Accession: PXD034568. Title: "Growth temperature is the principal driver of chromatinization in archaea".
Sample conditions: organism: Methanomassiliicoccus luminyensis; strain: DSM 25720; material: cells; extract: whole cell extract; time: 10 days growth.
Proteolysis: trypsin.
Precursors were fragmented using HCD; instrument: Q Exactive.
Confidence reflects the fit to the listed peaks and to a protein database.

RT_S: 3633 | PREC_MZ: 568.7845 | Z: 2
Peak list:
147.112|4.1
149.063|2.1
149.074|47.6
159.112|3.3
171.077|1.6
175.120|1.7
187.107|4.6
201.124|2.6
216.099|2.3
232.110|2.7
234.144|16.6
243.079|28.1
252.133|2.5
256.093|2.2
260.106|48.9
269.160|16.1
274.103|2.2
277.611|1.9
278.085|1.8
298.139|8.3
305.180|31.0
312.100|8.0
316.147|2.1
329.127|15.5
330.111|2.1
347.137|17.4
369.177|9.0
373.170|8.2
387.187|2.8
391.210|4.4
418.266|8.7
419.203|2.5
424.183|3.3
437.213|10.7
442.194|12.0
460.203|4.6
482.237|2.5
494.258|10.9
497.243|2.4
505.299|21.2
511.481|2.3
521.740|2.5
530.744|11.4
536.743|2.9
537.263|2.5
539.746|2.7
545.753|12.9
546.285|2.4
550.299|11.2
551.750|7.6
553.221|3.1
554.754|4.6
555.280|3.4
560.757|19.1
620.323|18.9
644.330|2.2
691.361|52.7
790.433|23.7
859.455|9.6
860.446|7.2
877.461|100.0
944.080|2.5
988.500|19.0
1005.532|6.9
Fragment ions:
y1 +K: 147.112
y2 +S: 234.144
y3 +A: 305.180
y4 +I: 418.266
y5 +S: 505.299
y6 +D: 620.323
y7 +A: 691.361
y8 +V: 790.433
y9 +S: 877.461
b2 +MQ: 260.106
b3 +S: 347.137
y9-H2O: 859.455
y10-NH3: 988.500
y10-H2O²⁺: 494.258
b2-NH3: 243.079
b3-H2O: 329.127
b3-NH3: 330.111
a2: 232.110
SV-CO internal: 159.112
SV internal: 187.107
SI internal: 201.124
QS internal: 216.099
ADS-H2O internal: 256.093
ADS internal: 274.103
SVAD internal: 373.170
ADSI internal: 387.187
Interpretation: MQSVADSIASK, high, 99%
Modified residues: none
Bond coverage: 9 of 10
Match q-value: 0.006